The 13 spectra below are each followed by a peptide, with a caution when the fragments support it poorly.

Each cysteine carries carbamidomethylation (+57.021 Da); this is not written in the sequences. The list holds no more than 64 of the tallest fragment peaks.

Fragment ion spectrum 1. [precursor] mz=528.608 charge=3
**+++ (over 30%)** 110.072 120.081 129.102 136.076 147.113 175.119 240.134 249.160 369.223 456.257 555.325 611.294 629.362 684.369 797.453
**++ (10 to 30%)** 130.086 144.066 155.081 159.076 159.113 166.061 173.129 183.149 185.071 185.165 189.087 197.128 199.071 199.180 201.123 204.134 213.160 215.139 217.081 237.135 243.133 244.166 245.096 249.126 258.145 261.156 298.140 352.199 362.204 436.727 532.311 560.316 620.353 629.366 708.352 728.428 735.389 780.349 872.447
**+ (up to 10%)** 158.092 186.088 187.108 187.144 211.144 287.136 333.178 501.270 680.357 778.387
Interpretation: no reliable match

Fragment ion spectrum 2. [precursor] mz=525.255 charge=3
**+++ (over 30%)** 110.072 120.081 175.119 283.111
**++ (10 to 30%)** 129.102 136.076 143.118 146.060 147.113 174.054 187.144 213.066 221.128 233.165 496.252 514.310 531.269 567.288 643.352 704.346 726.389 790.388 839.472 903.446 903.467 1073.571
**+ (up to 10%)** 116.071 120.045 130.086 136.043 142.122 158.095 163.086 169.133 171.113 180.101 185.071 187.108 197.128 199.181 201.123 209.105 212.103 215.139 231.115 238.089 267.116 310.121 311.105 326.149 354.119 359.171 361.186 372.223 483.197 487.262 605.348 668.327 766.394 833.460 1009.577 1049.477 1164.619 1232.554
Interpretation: ASFVHEHGAAQTYR (low, 60%)
Marked peaks: Imm-H (110.072), Imm-F (120.081), Imm-Y (136.076), y1-NH3 (158.095), y1 (175.119), y4 (567.288), y7 (766.394), y8 (903.446)

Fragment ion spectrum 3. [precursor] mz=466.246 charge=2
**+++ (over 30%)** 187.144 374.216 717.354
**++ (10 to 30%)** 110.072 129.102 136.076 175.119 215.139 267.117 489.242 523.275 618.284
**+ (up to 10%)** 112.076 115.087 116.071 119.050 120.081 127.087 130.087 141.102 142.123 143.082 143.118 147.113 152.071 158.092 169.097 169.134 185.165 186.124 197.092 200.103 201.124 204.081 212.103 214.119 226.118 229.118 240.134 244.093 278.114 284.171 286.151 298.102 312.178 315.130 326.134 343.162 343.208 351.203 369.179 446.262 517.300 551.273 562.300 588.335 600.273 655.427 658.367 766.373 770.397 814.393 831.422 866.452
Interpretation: TLVEDAQR (high, 90%)
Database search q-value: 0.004
Marked peaks: y1-NH3 (158.092), y1 (175.119), a2 (187.144), int. AQ (200.103), int. VE-CO (201.124), b2 (215.139), int. VE (229.118), y2-NH3 (286.151), int. DAQ (315.130), y3 (374.216), y4 (489.242), y5-H2O (600.273), y5 (618.284), y6 (717.354)

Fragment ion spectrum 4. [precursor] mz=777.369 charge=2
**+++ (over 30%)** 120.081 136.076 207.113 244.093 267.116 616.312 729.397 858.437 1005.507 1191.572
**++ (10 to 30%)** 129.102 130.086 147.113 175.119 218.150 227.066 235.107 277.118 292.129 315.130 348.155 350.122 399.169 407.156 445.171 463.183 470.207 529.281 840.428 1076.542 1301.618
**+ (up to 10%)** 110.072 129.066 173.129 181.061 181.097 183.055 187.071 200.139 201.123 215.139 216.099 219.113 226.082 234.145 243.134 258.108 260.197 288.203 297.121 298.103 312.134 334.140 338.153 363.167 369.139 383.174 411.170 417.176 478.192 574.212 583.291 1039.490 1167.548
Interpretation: no reliable match

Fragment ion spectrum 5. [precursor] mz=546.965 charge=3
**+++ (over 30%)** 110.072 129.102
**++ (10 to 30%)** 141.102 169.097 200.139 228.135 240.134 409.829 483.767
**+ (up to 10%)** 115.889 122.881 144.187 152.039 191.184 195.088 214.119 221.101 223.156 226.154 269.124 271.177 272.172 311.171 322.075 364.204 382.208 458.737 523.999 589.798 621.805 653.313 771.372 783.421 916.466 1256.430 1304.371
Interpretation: KLLDTDETAQVHLR (very low, 35%)
Marked peaks: Imm-H (110.072), y2-NH3 (271.177), b8^2 (458.737), b8 (916.466)

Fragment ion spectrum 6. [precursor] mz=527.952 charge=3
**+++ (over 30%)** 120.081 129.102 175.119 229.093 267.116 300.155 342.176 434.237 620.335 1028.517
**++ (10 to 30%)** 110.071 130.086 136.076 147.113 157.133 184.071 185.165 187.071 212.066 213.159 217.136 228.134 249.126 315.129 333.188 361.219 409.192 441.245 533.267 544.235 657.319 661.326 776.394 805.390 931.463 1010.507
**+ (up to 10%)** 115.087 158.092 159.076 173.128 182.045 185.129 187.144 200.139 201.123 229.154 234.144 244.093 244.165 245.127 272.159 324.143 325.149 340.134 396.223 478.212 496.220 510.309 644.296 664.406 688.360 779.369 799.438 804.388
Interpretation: unidentified

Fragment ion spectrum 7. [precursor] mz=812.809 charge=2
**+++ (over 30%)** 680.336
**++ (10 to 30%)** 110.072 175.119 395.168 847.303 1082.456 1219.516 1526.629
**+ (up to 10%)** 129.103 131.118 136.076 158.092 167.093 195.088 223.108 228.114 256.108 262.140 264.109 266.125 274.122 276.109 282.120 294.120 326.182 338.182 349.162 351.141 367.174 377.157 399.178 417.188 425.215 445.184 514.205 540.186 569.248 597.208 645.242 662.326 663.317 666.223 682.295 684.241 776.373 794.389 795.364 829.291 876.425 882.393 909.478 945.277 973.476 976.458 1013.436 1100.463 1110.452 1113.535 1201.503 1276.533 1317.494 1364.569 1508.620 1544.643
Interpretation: no peptide assigned

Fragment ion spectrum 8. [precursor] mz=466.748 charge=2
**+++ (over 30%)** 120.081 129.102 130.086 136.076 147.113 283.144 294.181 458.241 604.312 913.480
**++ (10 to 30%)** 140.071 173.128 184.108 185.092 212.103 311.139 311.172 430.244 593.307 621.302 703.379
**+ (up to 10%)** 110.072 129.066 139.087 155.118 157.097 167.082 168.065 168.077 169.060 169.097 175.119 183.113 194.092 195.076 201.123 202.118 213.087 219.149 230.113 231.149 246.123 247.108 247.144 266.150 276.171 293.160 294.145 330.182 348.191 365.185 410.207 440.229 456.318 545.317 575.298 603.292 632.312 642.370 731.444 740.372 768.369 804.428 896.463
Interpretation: QTVFYFK (high, 85%)
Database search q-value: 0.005
Marked peaks: Imm-F (120.081), y1-H2O (129.102), y1-NH3 (130.086), Imm-Y (136.076), y1 (147.113), int. TV-CO (173.128), int. TV-H2O (183.113), int. TV (201.123), a2 (202.118), b2-H2O (212.103), b2-NH3 (213.087), int. VF-CO (219.149), b2 (230.113), int. VF (247.144), y2-H2O (276.171), int. FY-CO (283.144), y4-NH3^2 (294.145), y2 (294.181), int. FY (311.139), b3-H2O (311.172), int. TVF-H2O (330.182), int. TVF (348.191), int. VFY (410.207), y4 (604.312), b5-H2O (621.302), y5 (703.379), b6-H2O (768.369), y6 (804.428)

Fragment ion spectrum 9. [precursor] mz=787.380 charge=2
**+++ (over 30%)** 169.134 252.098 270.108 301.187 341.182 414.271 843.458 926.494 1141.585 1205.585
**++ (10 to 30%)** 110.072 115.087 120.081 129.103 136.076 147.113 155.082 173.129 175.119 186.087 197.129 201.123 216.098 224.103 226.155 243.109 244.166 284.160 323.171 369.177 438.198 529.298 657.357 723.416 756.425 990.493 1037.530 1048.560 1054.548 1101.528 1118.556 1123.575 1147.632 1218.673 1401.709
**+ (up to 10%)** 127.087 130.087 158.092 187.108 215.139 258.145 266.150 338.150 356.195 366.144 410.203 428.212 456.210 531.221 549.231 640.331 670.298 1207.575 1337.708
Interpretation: no reliable match

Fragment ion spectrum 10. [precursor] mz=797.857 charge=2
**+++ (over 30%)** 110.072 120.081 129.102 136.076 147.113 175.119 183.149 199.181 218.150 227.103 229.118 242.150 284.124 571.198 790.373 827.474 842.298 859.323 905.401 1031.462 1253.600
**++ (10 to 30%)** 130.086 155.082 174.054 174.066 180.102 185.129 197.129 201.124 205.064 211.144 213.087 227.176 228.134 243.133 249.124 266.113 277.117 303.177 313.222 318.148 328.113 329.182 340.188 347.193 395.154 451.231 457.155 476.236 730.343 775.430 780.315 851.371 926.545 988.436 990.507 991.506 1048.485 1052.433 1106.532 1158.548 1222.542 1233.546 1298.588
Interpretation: no reliable match

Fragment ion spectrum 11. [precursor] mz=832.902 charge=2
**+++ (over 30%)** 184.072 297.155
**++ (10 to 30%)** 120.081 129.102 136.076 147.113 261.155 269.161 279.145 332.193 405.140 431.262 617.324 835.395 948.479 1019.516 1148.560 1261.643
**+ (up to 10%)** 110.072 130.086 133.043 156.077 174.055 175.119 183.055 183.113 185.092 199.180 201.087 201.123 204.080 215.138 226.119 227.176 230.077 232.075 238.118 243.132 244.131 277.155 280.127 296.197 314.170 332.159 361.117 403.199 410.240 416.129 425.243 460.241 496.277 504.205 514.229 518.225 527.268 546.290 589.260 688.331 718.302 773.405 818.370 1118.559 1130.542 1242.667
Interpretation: not identified

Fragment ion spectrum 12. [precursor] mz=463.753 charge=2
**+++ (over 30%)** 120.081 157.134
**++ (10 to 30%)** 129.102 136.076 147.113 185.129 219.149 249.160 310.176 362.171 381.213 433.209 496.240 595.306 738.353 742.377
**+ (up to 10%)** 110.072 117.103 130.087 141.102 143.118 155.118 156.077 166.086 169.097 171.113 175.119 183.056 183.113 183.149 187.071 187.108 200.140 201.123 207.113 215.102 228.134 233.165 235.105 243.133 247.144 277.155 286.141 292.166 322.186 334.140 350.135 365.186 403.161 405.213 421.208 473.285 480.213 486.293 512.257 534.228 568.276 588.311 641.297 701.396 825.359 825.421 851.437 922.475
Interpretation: AIFVDAYK (very high, 98%)
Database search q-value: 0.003
Marked peaks: Imm-F (120.081), y1-H2O (129.102), y1-NH3 (130.087), Imm-Y (136.076), y1 (147.113), a2 (157.134), b2 (185.129), int. DA (187.071), int. VD-CO (187.108), int. VD (215.102), int. FV-CO (219.149), int. FV (247.144), int. VDA (286.141), y2-H2O (292.166), y2 (310.176), int. DAY (350.135), int. FVD (362.171), y3 (381.213), int. FVDA (433.209), y4 (496.240), y5 (595.306), y6 (742.377)

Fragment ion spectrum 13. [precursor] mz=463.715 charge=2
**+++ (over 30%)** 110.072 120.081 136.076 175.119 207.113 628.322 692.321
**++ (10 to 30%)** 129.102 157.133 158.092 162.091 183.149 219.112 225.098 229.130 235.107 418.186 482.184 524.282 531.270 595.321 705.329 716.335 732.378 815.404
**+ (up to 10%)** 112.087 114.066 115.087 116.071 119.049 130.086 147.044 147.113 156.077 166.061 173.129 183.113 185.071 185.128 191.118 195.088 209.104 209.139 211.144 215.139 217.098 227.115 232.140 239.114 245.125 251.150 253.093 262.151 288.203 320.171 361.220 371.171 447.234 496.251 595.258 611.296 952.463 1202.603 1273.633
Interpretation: SFPLCM[Oxidation]R (low, 50%)
Marked peaks: Imm-R-NH3 (112.087), Imm-F (120.081), y1-NH3 (158.092), y1 (175.119), a2 (207.113), b2-H2O (217.098), b2 (235.107), int. PLC (371.171), y3-CH4SO (418.186), y3 (482.184), y4-CH4SO (531.270), y5-CH4SO (628.322), y5 (692.321)

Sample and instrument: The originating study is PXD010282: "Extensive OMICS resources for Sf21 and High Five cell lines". Species listed for the study: Spodoptera frugiperda and Trichoplusia ni. Proteins were subjected to digestion with trypsin. Peaks come from MaxQuant's processed lists, in which most multiply charged fragments are given as 1+.